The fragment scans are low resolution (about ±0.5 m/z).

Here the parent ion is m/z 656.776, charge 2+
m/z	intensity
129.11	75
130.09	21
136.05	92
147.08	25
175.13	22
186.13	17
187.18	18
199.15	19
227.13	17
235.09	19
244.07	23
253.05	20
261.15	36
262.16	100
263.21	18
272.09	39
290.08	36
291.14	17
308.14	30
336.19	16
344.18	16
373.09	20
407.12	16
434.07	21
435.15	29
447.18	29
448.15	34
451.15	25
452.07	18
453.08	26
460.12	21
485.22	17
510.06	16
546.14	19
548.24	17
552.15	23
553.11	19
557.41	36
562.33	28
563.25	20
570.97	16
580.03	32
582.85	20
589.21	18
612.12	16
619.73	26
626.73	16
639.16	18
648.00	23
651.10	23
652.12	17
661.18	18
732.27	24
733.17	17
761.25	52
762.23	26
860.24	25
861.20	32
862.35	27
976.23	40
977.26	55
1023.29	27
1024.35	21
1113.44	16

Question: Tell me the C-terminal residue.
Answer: Lysine, K.

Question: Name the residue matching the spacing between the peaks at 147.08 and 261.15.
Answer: The residue matching the gap of 114.07 is asparagine (N), residue mass 114.04.

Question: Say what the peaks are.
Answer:
ion	m/z
y1	147.08
y2	261.15
y4	460.12
y5	589.21
y7	761.25
y8	860.24
y9	1023.29
b2	290.08
b3	453.08
b4	552.15
y1-H2O	129.11
y2-NH3	244.07
b2-H2O	272.09
b3-H2O	435.15
a2	262.16
p-H2O(2+)	648.00
imm(Y)	136.05
y7 isotope	762.23
y9 isotope	1024.35

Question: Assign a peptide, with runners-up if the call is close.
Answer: EC[+57.0215]YVGDEAQNK
Assignment confidence: confident

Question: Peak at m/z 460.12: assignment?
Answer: Peak m/z 460.12 -> y4: the last 4 residues (AQNK), charge 1+.

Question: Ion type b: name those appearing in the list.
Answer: b2, b3 and b4.

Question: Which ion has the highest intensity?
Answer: At m/z 262.16 the ion is a2, which denotes the first 2 residues (EC), charge 1+, minus CO.

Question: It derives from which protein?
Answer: Actin-2 (ACT2, Q4YU79), residues 51 to 61.